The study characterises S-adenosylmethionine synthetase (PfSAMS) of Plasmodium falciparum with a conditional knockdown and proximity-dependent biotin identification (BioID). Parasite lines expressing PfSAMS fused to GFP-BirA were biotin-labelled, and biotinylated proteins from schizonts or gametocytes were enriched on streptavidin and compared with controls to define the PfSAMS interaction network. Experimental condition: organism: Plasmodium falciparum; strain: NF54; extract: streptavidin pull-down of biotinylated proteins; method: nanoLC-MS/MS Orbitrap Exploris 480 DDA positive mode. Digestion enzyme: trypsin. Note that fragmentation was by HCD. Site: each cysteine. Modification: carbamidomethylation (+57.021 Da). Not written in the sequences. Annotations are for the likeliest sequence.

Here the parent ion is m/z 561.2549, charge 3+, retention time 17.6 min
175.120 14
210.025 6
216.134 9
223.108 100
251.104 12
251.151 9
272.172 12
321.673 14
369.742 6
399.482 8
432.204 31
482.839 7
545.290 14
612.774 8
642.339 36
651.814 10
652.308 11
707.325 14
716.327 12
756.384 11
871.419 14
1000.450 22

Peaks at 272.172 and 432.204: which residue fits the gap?
Here the gap is 160.032, a match for cysteine (C) with carbamidomethylation with its residue mass of 160.031.

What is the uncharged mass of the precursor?
Taking the proton mass 1.00728 off the m/z and then multiplying by 3 gives 1680.743 Da.

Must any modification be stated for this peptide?
No, there is none to report.

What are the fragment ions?
y1 at 175.120, y2 at 272.172, y3 at 432.204, y4 at 545.290, y5 at 642.339, y5(2+) at 321.673, y6 at 756.384, y7 at 871.419, y8 at 1000.450, y11(2+) at 651.814, y12(2+) at 716.327, b2 at 251.104, y12-H2O(2+) at 707.325, a2 at 223.108, int(SK) at 216.134

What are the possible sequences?
SYESSKEDNPICPR
Est. probability: 99%
Runners-up: nothing close

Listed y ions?
y1, y2, y3, y4, y5, y6, y7, y8, y11 and y12.